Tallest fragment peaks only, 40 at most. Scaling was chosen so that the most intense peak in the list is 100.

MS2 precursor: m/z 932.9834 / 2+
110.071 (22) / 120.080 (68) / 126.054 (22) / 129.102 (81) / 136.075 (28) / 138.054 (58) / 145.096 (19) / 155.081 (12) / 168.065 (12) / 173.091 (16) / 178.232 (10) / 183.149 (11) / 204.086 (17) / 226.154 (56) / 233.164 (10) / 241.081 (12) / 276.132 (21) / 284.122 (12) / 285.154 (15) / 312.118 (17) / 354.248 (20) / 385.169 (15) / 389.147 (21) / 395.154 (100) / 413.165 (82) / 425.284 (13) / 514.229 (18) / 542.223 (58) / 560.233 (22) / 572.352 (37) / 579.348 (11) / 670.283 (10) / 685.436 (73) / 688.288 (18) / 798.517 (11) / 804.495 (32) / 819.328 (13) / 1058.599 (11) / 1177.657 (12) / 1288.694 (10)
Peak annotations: 579.348 y5, 804.495 y7 +PK, 1177.657 y10 +MEL, 241.081 b2 +(-17.03)-QE, 312.118 b3 +A, 413.165 b4 +T, 560.233 b5 +F, 688.288 b6 +Q, 819.328 b7 +M, 1288.694 y11-NH3, 395.154 b4-H2O, 542.223 b5-H2O, 670.283 b6-H2O, 284.122 a3, 385.169 a4, 145.096 AT-CO internal, 155.081 AT-H2O internal, 173.091 AT internal, 226.154 PK internal, 276.132 FQ internal, 354.248 PKK internal, 389.147 QME internal, 425.284 PKKA internal, 572.352 PKKAF internal, 685.436 PKKAFI internal, 120.080 F immonium
Interpretation: (-17.03)-QEATFQMELPKKAFIT [secure, 99%]
Mods: cyclisation to pyroglutamate on the N-terminus
Elemental formula: C86H133N19O25S
Calculated mass: 1863.9441 Da
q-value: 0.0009
Taxon: Homo sapiens
Neutral mass: 1863.952 Da
Order not shown by the fragments: Q1-E2, E8-L9, P10-K11, K12-T16

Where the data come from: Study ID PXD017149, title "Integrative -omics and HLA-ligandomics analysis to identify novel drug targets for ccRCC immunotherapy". organism=Homo sapiens. Sample details: material: tumor tissue; clinical group: clear cell renal cell carcinoma; extract: HLA class II peptides (Tü39 and L243 immunoprecipitation). Protease treatment was omitted before the peptides were measured. Instrument and fragmentation method: LTQ Orbitrap, HCD.